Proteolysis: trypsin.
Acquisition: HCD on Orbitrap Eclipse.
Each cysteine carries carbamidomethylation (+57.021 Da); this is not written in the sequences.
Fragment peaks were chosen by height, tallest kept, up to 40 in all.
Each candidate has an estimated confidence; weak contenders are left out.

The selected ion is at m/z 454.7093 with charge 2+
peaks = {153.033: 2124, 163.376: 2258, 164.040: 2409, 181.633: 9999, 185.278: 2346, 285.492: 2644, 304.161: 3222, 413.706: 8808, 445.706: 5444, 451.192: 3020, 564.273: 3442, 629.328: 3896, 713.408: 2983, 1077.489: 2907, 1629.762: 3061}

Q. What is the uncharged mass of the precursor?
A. 907.404 Da, the result of (m/z minus 1.00728) times 2.

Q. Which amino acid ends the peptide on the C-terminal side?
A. R, arginine.

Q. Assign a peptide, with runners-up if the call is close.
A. QSELM[Oxidation]ER
Chance of being right: 0.98
Competing matches: none in contention

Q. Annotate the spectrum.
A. y2 at 304.161; parent-H2O^2 at 445.706; y3 at 451.192; y4 at 564.273; y5-CH4SO at 629.328